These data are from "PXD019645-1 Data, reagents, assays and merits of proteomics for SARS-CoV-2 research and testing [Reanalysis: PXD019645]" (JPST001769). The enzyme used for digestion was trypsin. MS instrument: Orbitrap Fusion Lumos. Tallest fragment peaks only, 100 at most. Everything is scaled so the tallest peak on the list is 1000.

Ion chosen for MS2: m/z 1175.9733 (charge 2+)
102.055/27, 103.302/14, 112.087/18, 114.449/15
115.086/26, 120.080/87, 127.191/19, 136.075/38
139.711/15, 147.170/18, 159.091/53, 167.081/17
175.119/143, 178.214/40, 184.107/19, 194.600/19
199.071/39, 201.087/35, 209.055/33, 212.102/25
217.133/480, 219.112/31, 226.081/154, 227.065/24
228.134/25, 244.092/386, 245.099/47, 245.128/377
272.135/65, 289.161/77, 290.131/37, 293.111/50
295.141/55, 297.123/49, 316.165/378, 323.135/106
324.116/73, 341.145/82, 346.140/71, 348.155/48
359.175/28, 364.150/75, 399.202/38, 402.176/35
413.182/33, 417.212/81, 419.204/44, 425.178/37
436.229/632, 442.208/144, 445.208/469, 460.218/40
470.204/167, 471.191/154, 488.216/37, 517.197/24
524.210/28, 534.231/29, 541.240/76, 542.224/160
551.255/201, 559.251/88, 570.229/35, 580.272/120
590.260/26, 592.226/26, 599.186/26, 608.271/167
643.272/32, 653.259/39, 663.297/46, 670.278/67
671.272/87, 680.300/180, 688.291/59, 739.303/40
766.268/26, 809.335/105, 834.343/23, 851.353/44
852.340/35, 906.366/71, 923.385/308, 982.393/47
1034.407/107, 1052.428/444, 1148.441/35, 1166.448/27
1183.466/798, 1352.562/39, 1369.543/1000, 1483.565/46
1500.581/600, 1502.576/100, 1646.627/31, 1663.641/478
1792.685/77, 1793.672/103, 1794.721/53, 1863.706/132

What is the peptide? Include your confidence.
ENPFAEYMWMENEEDFNR
Probability: 99%

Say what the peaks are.
102.055 a1, 112.087 imm. R-NH3, 120.080 imm. F, 136.075 imm. Y, 159.091 imm. W, 175.119 y1, 184.107 int NP-CO, 201.087 int AE, 212.102 int NP, 217.133 int PF-CO, 219.112 int FA, 226.081 b2-H2O, 227.065 b2-NH3, 244.092 b2, 245.128 int PF, 272.135 y2-NH3, 289.161 y2, 293.111 int EY, 316.165 int PFA, 323.135 b3-H2O, 324.116 b3-NH3, 341.145 b3, 346.140 int AEY-H2O, 348.155 int FAE, 364.150 int AEY, 419.204 y3-NH3, 436.229 y3, 445.208 int PFAE, 460.218 a4, 470.204 b4-H2O, 471.191 b4-NH3, 488.216 b4, 534.231 y4-NH3, 541.240 b5-H2O, 542.224 b5-NH3, 551.255 y4, 559.251 b5, 608.271 int PFAEY, 670.278 b6-H2O, 671.272 b6-NH3, 680.300 y5, 688.291 b6, 809.335 y6, 851.353 b7, 906.366 y7-NH3, 923.385 y7, 982.393 b8, 1034.407 y8-H2O, 1052.428 y8, 1166.448 y9-NH3, 1183.466 y9, 1369.543 y10, 1483.565 y11-NH3, 1500.581 y11, 1646.627 y12-NH3, 1663.641 y12, 1792.685 y13, 1863.706 y14

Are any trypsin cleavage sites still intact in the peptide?
No, none.